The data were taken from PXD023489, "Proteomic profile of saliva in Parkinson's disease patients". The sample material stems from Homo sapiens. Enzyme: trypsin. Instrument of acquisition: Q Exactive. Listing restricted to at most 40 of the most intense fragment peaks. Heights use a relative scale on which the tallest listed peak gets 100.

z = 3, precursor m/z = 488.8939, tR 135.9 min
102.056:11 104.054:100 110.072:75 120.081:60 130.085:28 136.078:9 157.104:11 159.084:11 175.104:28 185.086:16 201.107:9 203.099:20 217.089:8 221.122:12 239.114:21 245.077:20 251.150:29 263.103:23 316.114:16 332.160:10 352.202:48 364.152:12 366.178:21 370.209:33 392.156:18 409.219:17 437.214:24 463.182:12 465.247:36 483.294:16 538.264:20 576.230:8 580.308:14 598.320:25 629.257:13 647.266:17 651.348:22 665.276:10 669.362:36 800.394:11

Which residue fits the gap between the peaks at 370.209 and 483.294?
The match is leucine or isoleucine (L/I): gap 113.085, residue mass 113.084.

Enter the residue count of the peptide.
Length: 13 residues.

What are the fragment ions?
{"y3": 370.209, "y4": 483.294, "y5": 598.320, "y6": 669.362, "y7": 800.394, "b2": 203.099, "b6": 665.276, "y3-H2O": 352.202, "y5-H2O": 580.308, "y6-H2O": 651.348, "b3-H2O": 332.160, "b5-H2O": 576.230, "b6-H2O": 647.266, "internal HT": 239.114, "internal DE": 245.077, "internal LH": 251.150, "internal FD": 263.103, "internal DEA": 316.114, "internal TFD": 364.152, "internal DLH": 366.178, "internal ADLH": 437.214, "internal FDEA": 463.182, "immonium E": 102.056, "immonium M": 104.054, "immonium H": 110.072, "immonium F": 120.081}

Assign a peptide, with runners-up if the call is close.
TTFDEAMADLHTL (confidence 99%)

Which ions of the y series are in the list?
y3, y4, y5, y6 and y7.

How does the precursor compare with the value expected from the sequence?
m/z (calc) = 488.8940; error = -0.3 ppm.

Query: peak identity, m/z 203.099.
At m/z 203.099 the ion is b2, which denotes the first 2 residues (TT), charge 1+.

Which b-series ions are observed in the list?
b2 and b6.